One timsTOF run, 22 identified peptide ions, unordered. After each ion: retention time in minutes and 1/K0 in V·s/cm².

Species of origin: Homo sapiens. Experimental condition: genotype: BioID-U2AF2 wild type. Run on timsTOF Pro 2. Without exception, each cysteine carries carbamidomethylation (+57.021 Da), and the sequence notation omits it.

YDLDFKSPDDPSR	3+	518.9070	54.9	0.844
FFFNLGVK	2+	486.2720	80.6	0.850
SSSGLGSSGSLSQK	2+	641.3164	33.6	0.961
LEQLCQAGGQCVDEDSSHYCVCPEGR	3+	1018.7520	55.5	1.061
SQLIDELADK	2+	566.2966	59.4	0.910
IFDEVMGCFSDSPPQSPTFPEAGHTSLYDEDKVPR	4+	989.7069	82.6	1.084
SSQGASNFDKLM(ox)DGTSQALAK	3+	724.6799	52.2	0.944
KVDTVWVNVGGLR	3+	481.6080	63.5	0.804
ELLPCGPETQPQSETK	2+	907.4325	53.4	1.132
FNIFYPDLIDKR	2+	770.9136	81.0	1.090
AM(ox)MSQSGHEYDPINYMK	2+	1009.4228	56.1	1.170
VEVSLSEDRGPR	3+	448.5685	37.8	0.820
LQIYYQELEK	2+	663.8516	62.8	1.005
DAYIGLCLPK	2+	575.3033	72.5	0.950
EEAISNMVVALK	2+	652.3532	70.3	0.998
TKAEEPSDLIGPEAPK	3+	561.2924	48.8	0.931
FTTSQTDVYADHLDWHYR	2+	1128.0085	61.9	1.271
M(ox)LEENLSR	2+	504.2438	39.4	0.879
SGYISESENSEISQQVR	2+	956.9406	52.1	1.141
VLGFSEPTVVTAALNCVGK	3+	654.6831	91.1	0.973
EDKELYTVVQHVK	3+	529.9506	48.7	0.870
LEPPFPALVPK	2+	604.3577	79.6	0.913